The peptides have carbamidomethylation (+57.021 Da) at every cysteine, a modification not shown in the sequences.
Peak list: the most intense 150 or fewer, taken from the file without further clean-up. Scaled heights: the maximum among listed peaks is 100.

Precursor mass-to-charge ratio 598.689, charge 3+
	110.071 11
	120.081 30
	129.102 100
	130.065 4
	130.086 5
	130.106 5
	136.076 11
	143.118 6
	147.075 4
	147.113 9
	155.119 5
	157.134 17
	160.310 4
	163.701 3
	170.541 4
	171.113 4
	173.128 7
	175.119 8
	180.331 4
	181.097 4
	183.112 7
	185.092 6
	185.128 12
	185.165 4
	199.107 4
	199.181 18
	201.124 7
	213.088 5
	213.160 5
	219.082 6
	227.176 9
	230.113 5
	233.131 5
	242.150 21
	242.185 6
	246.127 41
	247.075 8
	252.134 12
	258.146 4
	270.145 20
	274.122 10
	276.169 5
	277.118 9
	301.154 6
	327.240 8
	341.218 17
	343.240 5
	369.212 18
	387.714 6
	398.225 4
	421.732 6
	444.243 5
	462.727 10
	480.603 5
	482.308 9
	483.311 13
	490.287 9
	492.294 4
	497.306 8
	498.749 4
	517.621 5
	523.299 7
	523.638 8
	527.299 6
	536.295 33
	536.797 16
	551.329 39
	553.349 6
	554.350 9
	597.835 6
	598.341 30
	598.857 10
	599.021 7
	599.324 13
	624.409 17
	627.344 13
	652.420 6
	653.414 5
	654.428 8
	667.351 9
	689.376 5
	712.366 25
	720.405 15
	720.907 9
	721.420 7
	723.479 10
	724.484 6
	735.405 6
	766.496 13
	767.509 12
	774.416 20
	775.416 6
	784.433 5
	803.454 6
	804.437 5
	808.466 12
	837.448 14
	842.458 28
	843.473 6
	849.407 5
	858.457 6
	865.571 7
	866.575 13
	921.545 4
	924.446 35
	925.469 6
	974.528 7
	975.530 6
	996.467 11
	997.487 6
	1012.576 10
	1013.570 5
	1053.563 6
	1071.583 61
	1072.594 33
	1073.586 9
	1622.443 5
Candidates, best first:
1. LLKPTAVPSIFHLTEK (confidence 0.99)
Modified residues: none
Theoretical neutral mass: 1793.0451 Da
Intensity explained: 41%
Taxon: Homo sapiens
Precursor neutral mass: 1793.045 Da
Stretches of unproven order: P4-A6, S9-I10, L13-E15
Peaks accounted for: y1 +K 147.113; y4 +LTE 490.287; y5 +H 627.344; y6 +F 774.416; y6(2+) 387.714; y8 +SI 974.528; y9 +P 1071.583; y9(2+) 536.295; y13(2+) 720.405; y13(3+) 480.603; y14(3+) +K 523.299; b2 +LL 227.176; b6 624.409; b7 +V 723.479; y1-H2O 129.102; y1-NH3 130.086; y2-H2O 258.146; y9-H2O 1053.563; a2 199.181; int(PTA-H2O) 252.134; int(PTA) 270.145; int(PTAV) 369.212; H immonium 110.071; F immonium 120.081; y1-H2O M+1 130.106; y14(3+) M+1 523.638; y9(2+) M+1 536.797; y13(2+) M+1 720.907; b7 M+1 724.484; y6 M+1 775.416; y8 M+1 975.530; y9 M+1 1072.594

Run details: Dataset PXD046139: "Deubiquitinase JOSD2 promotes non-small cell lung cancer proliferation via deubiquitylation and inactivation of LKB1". The sample originates from Homo sapiens. Experimental condition: material: cell lysate affinity pull-down. The proteins were cleaved with trypsin. Note that the data were acquired on Q Exactive Plus with HCD fragmentation.